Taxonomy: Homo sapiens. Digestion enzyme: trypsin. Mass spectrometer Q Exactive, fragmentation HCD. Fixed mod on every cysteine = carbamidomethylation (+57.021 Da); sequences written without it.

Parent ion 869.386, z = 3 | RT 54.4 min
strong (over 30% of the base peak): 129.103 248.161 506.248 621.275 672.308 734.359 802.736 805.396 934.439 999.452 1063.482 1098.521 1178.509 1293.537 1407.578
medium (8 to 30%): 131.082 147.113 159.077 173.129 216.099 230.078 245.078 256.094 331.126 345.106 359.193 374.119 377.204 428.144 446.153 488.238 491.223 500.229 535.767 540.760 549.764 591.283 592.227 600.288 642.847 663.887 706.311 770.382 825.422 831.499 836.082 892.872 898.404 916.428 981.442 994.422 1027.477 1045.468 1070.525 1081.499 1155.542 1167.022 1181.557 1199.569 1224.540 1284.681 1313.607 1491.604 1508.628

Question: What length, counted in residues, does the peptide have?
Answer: The peptide is 24 residues long.

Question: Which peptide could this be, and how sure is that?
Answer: ASN[+0.9840]GNARPETVTNDDEEALDEETK [0.99]

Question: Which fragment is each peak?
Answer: 147.113 [y1]; 248.161 [y2]; 377.204 [y3]; 506.248 [y4]; 621.275 [y5]; 734.359 [y6]; 805.396 [y7]; 934.439 [y8]; 1063.482 [y9]; 1178.509 [y10]; 1293.537 [y11]; 1407.578 [y12]; 1508.628 [y13]; 1081.499 [y19(2+)]; 1167.022 [y21(2+)]; 1224.540 [y22(2+)]; 159.077 [b2]; 331.126 [b4]; 672.308 [b7]; 898.404 [b9]; 999.452 [b10]; 500.229 [b10(2+)]; 1098.521 [b11]; 549.764 [b11(2+)]; 1199.569 [b12]; 600.288 [b12(2+)]; 1313.607 [b13]; 129.103 [y1-H2O]; 359.193 [y3-H2O]; 488.238 [y4-H2O]; 916.428 [y8-H2O]; 1045.468 [y9-H2O]; 1491.604 [y13-NH3]; 256.094 [b3-H2O]; 428.144 [b5-NH3]; 981.442 [b10-H2O]; 491.223 [b10-H2O(2+)]; 540.760 [b11-H2O(2+)]; 1181.557 [b12-H2O]; 591.283 [b12-H2O(2+)]; 706.311 [b14-NH3(2+)]; 892.872 [b17-NH3(2+)]; 131.082 [a2]; 1070.525 [a11]; 216.099 [int(TN)]; 230.078 [int(ND)]; 245.078 [int(DE)]; 345.106 [int(NDD)]; 374.119 [int(DEE)]; 446.153 [int(TNDD)]

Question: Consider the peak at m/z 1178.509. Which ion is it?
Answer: For m/z 1178.509, the assignment is y10: the last 10 residues (DEEALDEETK), charge 1+.

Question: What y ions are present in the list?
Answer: y1, y2, y3, y4, y5, y6, y7, y8, y9, y10, y11, y12, y13, y19, y21 and y22.